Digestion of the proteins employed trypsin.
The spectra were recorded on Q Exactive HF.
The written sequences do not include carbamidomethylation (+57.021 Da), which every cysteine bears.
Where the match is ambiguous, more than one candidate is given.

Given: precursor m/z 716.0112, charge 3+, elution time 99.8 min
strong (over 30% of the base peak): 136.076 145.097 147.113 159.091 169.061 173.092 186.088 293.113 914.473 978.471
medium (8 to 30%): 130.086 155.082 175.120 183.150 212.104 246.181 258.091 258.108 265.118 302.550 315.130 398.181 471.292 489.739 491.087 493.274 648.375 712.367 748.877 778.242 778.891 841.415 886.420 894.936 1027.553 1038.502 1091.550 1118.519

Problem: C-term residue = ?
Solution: Lysine, written K.

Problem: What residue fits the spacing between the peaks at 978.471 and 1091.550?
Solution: The gap is 113.079, which matches leucine or isoleucine (L/I), residue mass 113.084.

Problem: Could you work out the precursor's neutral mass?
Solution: Neutral mass = 3 × (m/z − 1.00728) = 2145.012 Da.

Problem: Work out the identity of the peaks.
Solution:
ion	m/z
y1	147.113
y2	246.181
y6	712.367
y7	841.415
y8	978.471
y8 2+	489.739
y9	1091.550
y12 2+	748.877
y14 2+	894.936
b2	173.092
y1-NH3	130.086
y6-CH4SO	648.375
y8-CH4SO	914.473
y9-CH4SO	1027.553
y14-NH3 2+	886.420
b2-H2O	155.082
b3-H2O	212.104
a2	145.097
internal GQ	186.088
internal QE	258.108
internal EY-CO	265.118
internal EY	293.113
internal GQE	315.130
internal ELLH	493.274
imm Y	136.076

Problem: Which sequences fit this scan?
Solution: ATGQEYYELLHEFM[+15.9949]TAVK
Match confidence: 0.99
Other contenders: none

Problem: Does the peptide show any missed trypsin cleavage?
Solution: Missed sites: 0.

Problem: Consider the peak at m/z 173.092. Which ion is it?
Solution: The ion at m/z 173.092 is b2, corresponding to the first 2 residues (AT), charge 1+.

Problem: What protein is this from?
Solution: Malic enzyme (KK1_016168, A0A151T3P8), residues 273 to 290.

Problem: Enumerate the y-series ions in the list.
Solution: y1, y2, y6, y7, y8, y9, y12 and y14.